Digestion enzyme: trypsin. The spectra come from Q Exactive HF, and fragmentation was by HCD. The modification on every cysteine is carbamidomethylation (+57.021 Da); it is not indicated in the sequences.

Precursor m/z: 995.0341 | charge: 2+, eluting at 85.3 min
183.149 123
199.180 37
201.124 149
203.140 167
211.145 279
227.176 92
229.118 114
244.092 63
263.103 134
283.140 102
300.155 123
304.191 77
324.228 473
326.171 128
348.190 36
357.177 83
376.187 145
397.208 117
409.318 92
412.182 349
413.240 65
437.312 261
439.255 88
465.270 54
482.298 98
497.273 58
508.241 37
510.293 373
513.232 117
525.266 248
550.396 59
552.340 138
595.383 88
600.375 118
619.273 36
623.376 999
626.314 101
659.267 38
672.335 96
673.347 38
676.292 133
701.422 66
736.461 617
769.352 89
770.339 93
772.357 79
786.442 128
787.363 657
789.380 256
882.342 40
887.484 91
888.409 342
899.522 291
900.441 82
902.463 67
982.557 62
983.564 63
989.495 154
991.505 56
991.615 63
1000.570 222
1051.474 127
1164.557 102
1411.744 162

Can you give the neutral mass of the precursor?
Multiplying (m/z − 1.00728) by 2 gives a neutral mass of 1988.054 Da.

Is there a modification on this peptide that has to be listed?
No, there is none to report.

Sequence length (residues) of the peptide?
Length: 18 residues.

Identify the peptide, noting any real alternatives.
LADPLLIYTPANEIFDIA
Reliability: 0.99

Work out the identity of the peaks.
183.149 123 unknown
199.180 37 unknown
201.124 149 unknown
203.140 167 y2+
211.145 279 unknown
227.176 92 unknown
229.118 114 unknown
244.092 63 unknown
263.103 134 unknown
283.140 102 int(PAN)
300.155 123 b3+
304.191 77 unknown
324.228 473 int(PLL)
326.171 128 int(DPL)
348.190 36 unknown
357.177 83 int(NEI)
376.187 145 int(IFD)
397.208 117 b4+
409.318 92 unknown
412.182 349 int(PANE)
413.240 65 unknown
437.312 261 int(PLLI)
439.255 88 int(DPLL)
465.270 54 unknown
482.298 98 a5+
497.273 58 unknown
508.241 37 unknown
510.293 373 b5+
513.232 117 unknown
525.266 248 int(PANEI)
550.396 59 unknown
552.340 138 unknown
595.383 88 a6+
600.375 118 int(PLLIY)
619.273 36 unknown
623.376 999 b6+
626.314 101 unknown
659.267 38 unknown
672.335 96 int(PANEIF)
673.347 38 unknown
676.292 133 unknown
701.422 66 int(PLLIYT)
736.461 617 b7+
769.352 89 unknown
770.339 93 unknown
772.357 79 unknown
786.442 128 unknown
787.363 657 unknown
789.380 256 unknown
882.342 40 unknown
887.484 91 unknown
888.409 342 unknown
899.522 291 b8+
900.441 82 unknown
902.463 67 unknown
982.557 62 b9-H2O+
983.564 63 b9-H2O+ M+1
989.495 154 y9+
991.505 56 unknown
991.615 63 unknown
1000.570 222 b9+
1051.474 127 unknown
1164.557 102 unknown
1411.744 162 b13+

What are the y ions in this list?
y2 and y9.

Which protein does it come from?
Sll1785 protein (sll1785, P73600), residues 46 to 63.

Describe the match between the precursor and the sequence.
The theoretical m/z is 995.0326, which gives an error of +1.5 ppm.

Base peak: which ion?
The peak at m/z 623.376 is the ion b6+, which here means the first 6 residues (LADPLL), charge 1+.